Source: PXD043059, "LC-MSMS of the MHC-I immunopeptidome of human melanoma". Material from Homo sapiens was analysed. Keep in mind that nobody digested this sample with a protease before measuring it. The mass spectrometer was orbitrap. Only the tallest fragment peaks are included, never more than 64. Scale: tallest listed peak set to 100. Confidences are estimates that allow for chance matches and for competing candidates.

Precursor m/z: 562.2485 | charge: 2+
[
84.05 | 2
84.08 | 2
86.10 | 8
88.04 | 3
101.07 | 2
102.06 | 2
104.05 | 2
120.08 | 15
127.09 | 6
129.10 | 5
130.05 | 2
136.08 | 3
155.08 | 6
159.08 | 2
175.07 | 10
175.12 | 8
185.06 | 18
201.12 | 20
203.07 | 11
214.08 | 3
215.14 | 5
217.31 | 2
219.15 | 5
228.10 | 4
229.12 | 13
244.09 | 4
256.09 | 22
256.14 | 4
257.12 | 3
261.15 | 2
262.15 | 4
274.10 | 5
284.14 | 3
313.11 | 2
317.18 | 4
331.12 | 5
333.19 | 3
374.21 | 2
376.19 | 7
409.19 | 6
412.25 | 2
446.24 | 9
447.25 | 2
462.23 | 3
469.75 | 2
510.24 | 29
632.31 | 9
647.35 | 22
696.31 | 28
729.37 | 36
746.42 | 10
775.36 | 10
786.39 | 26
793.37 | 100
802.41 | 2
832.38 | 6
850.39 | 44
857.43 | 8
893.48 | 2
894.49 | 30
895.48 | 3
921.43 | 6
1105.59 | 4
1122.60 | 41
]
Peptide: DSAGPWTM[+15.9949]SR (very high, 99%)
Monoisotopic mass: 1122.4764 Da; Error: +5.4 ppm; Bond coverage: 8 of 9; From protein: Lysosomal alpha-mannosidase (MAN2B1, O00754); Location: 17-26; Species: Homo sapiens; Measured neutral mass: 1122.482 Da; Order not shown by the fragments: D1-S2
Annotation: {"175.12": "y1", "262.15": "y2", "409.19": "y3", "510.24": "y4", "696.31": "y5", "793.37": "y6", "850.39": "y7", "921.43": "y8", "203.07": "b2", "274.10": "b3", "331.12": "b4", "446.24": "y4-CH4SO", "632.31": "y5-CH4SO", "729.37": "y6-CH4SO", "775.36": "y6-H2O", "786.39": "y7-CH4SO", "832.38": "y7-H2O", "857.43": "y8-CH4SO", "185.06": "b2-H2O", "256.09": "b3-H2O", "313.11": "b4-H2O", "88.04": "a1", "175.07": "a2", "127.09": "internal-GP-CO", "155.08": "internal-GP", "159.08": "internal-SA", "284.14": "internal-PW", "104.05": "immonium M"}